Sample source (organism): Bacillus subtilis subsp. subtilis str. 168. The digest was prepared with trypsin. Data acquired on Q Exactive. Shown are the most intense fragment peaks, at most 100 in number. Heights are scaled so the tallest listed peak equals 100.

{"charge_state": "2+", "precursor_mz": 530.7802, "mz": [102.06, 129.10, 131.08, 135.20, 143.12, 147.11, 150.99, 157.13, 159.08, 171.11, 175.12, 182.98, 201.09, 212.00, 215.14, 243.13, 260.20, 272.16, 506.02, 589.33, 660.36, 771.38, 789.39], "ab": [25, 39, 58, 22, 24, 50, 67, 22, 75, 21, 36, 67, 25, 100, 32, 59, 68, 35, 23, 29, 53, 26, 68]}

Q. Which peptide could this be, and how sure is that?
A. {"TGLEAAEELK": 0.99}

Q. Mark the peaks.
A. 102.06 [E immonium] | 129.10 [y1-H2O+] | 131.08 [a2+] | 143.12 [internal GL-CO] | 147.11 [y1+] | 159.08 [b2+] | 171.11 [internal GL] | 201.09 [internal EA] | 215.14 [internal LE-CO] | 243.13 [internal LE] | 260.20 [y2+] | 272.16 [b3+] | 589.33 [y5+] | 660.36 [y6+] | 771.38 [y7-H2O+] | 789.39 [y7+]

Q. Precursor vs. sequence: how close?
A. By calculation the m/z is 530.7797, which means an error of +1.0 ppm.

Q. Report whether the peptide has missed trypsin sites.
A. None.